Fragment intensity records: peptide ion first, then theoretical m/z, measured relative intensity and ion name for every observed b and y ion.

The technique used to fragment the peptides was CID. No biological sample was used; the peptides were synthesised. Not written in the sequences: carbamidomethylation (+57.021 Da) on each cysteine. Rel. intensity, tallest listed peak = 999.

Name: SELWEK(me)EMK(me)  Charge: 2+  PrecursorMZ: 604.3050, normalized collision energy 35
217.082 60 b2
292.169 639 y2
330.166 30 b3
421.212 40 y3
439.726 100 y6++
458.724 10 b7++
496.268 679 y7++
516.245 40 b4
524.244 10 b8++
560.789 40 y8++
563.322 180 y4
645.288 40 b5
692.365 120 y5
787.398 10 b6
878.444 170 y6
916.441 999 b7
991.528 80 y7
1047.482 90 b8

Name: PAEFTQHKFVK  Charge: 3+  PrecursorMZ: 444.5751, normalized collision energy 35
147.113 54 y1
169.097 161 b2
246.181 18 y2
298.140 89 b3
329.705 71 y5++
393.250 89 y3
406.190 71 b7++
470.238 89 b8++
517.793 250 y8++
521.345 107 y4
543.772 196 b9++
546.256 36 b5
582.314 803 y9++
593.306 553 b10++
617.833 999 y10++
658.404 125 y5
674.314 36 b6

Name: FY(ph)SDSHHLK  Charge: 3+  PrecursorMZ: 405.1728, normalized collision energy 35
147.113 50 y1
199.132 20 y3++
260.197 60 y2
267.661 50 y4++
311.177 999 y5++
368.690 10 y6++
391.105 200 b2
397.256 160 y3
412.206 70 y7++
477.661 240 b7++
478.137 60 b3
533.721 270 y8++
534.315 290 y4
593.164 519 b4
621.347 10 y5
680.196 20 b5
817.255 40 b6
954.314 30 b7

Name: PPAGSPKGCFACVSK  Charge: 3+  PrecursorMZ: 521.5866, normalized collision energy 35
234.145 39 y2
266.150 13 b3
323.171 13 b4
333.213 13 y3
346.690 13 b8++
410.203 92 b5
426.705 26 b9++
436.194 26 y7++
493.244 53 y4
500.239 26 b10++
507.256 26 b6
564.281 79 y5
577.278 79 y10++
615.773 39 b12++
620.794 13 y11++
635.351 92 b7
649.305 105 y12++
665.308 39 b13++
684.824 263 y13++
708.824 53 b14++
711.349 105 y6
733.350 999 y14++
871.380 26 y7
928.402 105 y8
1153.549 13 y10

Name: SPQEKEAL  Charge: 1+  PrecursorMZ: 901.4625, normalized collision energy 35
313.151 20 b3
442.193 230 b4
460.277 110 y4
570.288 360 b5
589.319 130 y5
699.331 709 b6
717.378 100 y6
770.368 999 b7
814.430 20 y7

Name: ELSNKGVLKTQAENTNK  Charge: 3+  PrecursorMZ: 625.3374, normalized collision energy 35
243.134 110 b2
261.156 40 y2
330.166 10 b3
362.203 50 y3
402.696 40 y7++
421.243 20 b8++
444.209 40 b4
453.220 120 y8++
476.246 210 y4
485.290 100 b9++
535.814 80 b10++
572.304 80 b5
573.809 60 y10++
599.843 350 b11++
605.289 400 y5
635.362 30 b12++
651.854 20 y12++
676.326 999 y6
699.883 70 b13++
715.902 10 y13++
728.394 60 b7
756.904 30 b14++
772.923 30 y14++
804.385 280 y7
807.428 130 b15++
816.439 350 y15++
841.478 10 b8
864.450 110 b16++
872.981 40 y16++
905.432 360 y8
969.573 60 b9
1070.620 10 b10

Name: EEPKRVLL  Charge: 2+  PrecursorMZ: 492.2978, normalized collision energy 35
259.092 71 b2
363.255 999 y6++
426.751 178 b7++
427.777 71 y7++
500.355 71 y4
725.503 321 y6

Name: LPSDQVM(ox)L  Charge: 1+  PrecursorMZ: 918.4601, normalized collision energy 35
279.137 30 y2
378.206 50 y3
413.203 100 b4
506.264 70 y4
541.262 300 b5
621.291 50 y5
640.330 999 b6
708.323 60 y6
787.365 460 b7
805.376 370 y7

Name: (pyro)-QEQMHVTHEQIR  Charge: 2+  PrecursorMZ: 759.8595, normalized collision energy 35
241.082 160 b2
288.203 20 y2
368.658 40 b6++
369.140 410 b3
416.262 559 y3
419.182 90 b7++
500.181 70 b4
510.273 180 y8++
545.304 140 y4
575.793 460 y9++
616.262 40 b10++
637.240 490 b5
639.822 110 y10++
672.804 40 b11++
682.363 320 y5
704.344 30 y11++
736.308 400 b6
783.411 999 y6
837.356 80 b7
882.479 430 y7
974.415 70 b8
1019.538 210 y8
1103.458 90 b9
1150.579 10 y9
1231.516 20 b10
1344.600 80 b11

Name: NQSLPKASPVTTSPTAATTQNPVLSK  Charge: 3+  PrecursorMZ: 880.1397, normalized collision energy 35
330.141 37 b3
347.229 111 y3
443.225 86 b4
446.297 25 y4
462.251 12 b9++
494.277 37 y9++
511.785 25 b10++
529.796 25 y10++
540.278 25 b5
543.350 419 y5
562.309 49 b11++
612.833 62 b12++
615.838 25 y12++
656.349 370 b13++
657.393 789 y6
664.364 863 y13++
704.875 25 b14++
707.880 74 y14++
739.410 49 b7
755.399 148 b15++
758.404 86 y15++
785.452 617 y7
790.918 456 b16++
808.928 222 y16++
826.442 999 b8
886.499 136 y8
906.989 49 y18++
927.484 259 b19++
986.023 25 y20++
987.547 777 y9
991.513 579 b20++
1022.563 148 b10
1048.535 592 b21++
1050.071 234 y21++
1058.584 654 y10
1097.061 25 b22++
1098.597 185 y22++
1123.611 111 b11
1129.621 185 y11
1146.595 395 b23++
1155.139 25 y23++
1198.655 136 y24++
1203.137 950 b24++
1224.658 123 b12
1230.669 49 y12
1246.653 296 b25++
1311.690 703 b13
1327.722 592 y13
1414.754 62 y14
1509.791 12 b15

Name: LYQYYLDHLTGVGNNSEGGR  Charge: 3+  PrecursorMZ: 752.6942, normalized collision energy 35
277.155 50 b2
289.162 80 y3
367.165 20 y7++
395.676 50 y8++
405.213 100 b3
418.204 90 y4
445.210 70 y9++
473.720 120 y10++
505.237 160 y5
524.244 70 y11++
568.277 50 b4
580.786 20 y12++
605.301 40 b9++
619.279 200 y6
649.316 130 y13++
655.824 330 b10++
684.335 230 b11++
706.829 150 y14++
731.340 290 b5
733.322 779 y7
762.380 70 b13++
763.371 100 y15++
790.344 999 y8
819.402 190 b14++
844.903 310 y16++
876.423 140 b15++
889.412 70 y9
919.939 90 b16++
926.435 490 y17++
946.434 300 y10
959.451 30 b7
984.460 90 b17++
990.464 679 y18++
1012.971 30 b18++
1041.482 30 b19++
1047.481 50 y11
1071.996 80 y19++
1096.510 40 b8
1209.594 50 b9
1310.642 140 b10
1367.663 110 b11
1466.731 90 b12
1523.753 20 b13

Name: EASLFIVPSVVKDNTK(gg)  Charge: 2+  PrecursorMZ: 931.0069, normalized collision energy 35
362.203 10 y2
476.246 10 y3
548.271 30 b5
591.273 10 y4
600.833 10 y10++
661.356 70 b6
719.368 70 y5
730.909 10 y12++
760.424 90 b7
787.451 10 y13++
818.437 70 y6
830.967 10 y14++
857.477 10 b8
866.486 10 y15++
917.505 20 y7
944.509 20 b9
1004.537 20 y8
1043.577 10 b10
1101.590 999 y9
1142.646 20 b11
1200.658 260 y10
1313.742 90 y11
1385.767 20 b13
1460.811 40 y12
1499.810 20 b14
1600.858 30 b15